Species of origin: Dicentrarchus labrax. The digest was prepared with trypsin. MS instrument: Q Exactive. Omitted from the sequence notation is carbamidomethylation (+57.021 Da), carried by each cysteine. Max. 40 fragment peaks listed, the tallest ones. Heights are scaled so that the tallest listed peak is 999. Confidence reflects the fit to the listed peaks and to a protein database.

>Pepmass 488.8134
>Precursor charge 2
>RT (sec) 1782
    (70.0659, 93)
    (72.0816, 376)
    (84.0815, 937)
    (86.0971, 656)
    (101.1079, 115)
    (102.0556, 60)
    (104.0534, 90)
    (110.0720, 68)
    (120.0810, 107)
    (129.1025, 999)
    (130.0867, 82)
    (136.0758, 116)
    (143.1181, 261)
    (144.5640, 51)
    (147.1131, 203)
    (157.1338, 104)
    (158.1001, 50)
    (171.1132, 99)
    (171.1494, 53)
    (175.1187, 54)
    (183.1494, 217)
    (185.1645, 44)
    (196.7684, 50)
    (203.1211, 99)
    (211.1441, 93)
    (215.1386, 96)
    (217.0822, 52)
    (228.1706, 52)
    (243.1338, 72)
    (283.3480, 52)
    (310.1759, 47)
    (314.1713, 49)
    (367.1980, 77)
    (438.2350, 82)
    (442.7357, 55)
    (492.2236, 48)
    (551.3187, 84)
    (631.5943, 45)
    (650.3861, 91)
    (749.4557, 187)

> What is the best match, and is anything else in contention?
  KVVVLAGYK [near certain, 99%]

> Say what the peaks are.
ion	m/z
imm. V	72.08
imm. K-NH3	84.08
imm. L/I	86.10
a1	101.11
y1-H2O	129.10
y1-NH3	130.09
imm. Y	136.08
y1	147.11
b2-NH3	211.14
b2	228.17
y2	310.18
y3	367.20
y4	438.24
y5	551.32
y6	650.39
y7	749.46

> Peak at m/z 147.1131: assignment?
The ion observed at m/z 147.1131 is y1. It represents the last residue (K), charge 1+.

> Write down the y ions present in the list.
y1, y2, y3, y4, y5, y6 and y7.